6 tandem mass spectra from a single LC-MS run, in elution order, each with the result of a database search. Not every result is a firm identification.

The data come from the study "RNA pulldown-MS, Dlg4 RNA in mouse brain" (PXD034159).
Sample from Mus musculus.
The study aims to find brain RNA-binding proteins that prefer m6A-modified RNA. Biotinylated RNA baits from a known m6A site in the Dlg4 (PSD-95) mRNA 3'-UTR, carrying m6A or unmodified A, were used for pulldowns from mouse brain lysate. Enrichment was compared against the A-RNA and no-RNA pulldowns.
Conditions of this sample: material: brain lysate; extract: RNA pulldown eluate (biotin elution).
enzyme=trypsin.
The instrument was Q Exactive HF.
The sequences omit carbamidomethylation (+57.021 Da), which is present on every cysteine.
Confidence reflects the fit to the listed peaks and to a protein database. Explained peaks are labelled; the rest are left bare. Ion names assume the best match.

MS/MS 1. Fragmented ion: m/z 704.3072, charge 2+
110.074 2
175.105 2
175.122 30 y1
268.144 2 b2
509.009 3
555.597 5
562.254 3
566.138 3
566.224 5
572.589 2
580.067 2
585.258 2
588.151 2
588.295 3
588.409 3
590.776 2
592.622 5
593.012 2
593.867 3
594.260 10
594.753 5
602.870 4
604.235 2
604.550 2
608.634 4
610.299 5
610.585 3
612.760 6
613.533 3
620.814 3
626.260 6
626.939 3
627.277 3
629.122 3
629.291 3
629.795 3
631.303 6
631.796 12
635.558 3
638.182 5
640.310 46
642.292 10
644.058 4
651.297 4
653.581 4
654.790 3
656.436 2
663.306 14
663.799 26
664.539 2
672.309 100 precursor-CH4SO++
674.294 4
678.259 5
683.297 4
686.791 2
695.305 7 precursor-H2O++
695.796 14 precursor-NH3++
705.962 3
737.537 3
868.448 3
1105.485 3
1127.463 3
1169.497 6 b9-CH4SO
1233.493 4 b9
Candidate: [Gln->pyro-Glu]-QREM[Oxidation]EEQM[Oxidation]RR
Reliability: 60%
Could also be: another sequence or form [40%]

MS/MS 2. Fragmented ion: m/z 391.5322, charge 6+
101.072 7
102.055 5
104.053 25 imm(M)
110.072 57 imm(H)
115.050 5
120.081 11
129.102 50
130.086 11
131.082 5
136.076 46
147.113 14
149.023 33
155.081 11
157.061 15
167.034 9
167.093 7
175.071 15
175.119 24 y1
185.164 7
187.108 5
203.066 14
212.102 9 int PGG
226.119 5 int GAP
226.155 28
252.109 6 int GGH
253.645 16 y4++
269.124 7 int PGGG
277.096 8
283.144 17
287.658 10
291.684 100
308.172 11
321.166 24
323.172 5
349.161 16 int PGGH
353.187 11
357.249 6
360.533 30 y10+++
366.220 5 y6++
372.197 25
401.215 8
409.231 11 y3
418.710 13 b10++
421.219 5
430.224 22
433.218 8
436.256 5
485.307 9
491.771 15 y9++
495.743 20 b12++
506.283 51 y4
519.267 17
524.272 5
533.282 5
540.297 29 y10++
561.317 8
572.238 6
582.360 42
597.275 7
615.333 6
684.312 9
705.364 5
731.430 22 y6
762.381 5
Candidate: MPGGPKPGGGPGM[Oxidation]GAPGGHPKPPHR
Reliability: 85%
Could also be: another sequence or form [15%]
Elemental formula: C101H158N34O27S2
Calculated monoisotopic mass: 2343.1477 Da
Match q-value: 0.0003

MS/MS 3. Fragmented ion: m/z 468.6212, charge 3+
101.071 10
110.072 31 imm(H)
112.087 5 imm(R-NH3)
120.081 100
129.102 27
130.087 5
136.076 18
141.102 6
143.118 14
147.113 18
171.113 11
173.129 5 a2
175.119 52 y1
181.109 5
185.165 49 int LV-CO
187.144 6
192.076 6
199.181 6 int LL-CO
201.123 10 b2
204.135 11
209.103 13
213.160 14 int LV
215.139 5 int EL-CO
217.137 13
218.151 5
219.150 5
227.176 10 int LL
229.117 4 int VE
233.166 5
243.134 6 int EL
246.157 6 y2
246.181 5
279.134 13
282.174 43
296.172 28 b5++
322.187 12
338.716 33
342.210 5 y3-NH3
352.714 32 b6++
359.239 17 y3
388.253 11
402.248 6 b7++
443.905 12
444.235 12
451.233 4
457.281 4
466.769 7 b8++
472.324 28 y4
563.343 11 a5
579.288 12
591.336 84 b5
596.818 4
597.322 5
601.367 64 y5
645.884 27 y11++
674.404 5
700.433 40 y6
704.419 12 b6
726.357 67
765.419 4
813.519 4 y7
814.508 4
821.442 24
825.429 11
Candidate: LSRPHLVELLAR
Reliability: 99%
Elemental formula: C63H110N20O16
Calculated monoisotopic mass: 1402.8409 Da
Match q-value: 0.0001

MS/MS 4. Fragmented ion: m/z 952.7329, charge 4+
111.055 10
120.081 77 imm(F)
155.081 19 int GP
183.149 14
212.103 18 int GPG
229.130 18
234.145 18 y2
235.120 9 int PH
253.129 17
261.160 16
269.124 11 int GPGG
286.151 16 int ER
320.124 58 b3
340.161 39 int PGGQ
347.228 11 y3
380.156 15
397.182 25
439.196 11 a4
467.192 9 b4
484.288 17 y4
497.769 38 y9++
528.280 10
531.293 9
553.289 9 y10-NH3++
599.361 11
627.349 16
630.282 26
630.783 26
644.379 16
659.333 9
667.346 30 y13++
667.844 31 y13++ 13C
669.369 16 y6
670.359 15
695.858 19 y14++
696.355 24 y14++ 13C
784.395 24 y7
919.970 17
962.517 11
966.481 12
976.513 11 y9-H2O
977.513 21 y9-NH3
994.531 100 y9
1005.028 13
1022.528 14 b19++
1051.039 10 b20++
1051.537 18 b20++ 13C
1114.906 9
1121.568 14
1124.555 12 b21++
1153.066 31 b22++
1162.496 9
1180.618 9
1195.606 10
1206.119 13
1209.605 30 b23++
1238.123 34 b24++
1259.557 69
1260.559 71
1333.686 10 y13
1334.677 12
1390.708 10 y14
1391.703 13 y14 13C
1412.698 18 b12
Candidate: GDFFPPERPQQLPHGLGGIGM[Oxidation]GLGPGGQPIDANHLSK
Reliability: 90%
Elemental formula: C169H259N49O50S
Calculated monoisotopic mass: 3806.8951 Da
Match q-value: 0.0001

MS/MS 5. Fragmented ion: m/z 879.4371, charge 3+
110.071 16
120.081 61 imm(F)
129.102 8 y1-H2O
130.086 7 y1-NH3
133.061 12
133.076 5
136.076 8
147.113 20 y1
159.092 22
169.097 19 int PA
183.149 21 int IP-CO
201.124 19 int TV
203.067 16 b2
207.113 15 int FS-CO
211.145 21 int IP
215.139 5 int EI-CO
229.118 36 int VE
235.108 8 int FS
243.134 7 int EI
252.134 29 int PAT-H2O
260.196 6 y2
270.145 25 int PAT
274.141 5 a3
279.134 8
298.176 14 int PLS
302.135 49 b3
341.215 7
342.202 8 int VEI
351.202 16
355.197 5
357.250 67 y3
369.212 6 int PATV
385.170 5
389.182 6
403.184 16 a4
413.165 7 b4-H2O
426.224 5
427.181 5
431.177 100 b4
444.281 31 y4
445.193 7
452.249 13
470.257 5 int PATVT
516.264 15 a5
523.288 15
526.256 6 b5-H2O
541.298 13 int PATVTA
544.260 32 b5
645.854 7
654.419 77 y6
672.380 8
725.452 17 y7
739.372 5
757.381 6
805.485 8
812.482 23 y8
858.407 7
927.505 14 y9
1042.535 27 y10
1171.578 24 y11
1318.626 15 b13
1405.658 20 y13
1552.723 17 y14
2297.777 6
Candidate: SDVEIPATVTAFSFEDDSAPLSPLK
Reliability: 99%
Elemental formula: C118H182N26O42
Calculated monoisotopic mass: 2635.2905 Da
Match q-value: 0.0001

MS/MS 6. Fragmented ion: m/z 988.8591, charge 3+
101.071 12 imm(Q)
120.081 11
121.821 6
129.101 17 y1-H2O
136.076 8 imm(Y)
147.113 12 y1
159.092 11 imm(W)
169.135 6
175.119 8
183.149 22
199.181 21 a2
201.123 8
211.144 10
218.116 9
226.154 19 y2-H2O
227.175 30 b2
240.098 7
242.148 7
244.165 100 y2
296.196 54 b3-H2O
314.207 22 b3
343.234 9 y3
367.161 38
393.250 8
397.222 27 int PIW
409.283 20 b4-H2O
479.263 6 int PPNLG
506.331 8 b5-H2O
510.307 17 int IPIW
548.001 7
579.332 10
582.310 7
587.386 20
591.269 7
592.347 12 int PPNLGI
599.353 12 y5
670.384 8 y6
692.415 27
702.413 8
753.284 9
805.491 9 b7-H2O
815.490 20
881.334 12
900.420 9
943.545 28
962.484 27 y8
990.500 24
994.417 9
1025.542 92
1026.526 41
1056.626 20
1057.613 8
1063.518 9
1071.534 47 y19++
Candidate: ILSIPIWPPNLGISQNCVYEAQQVPK
Reliability: 90%
Elemental formula: C136H214N34O38S
Calculated monoisotopic mass: 2963.5579 Da
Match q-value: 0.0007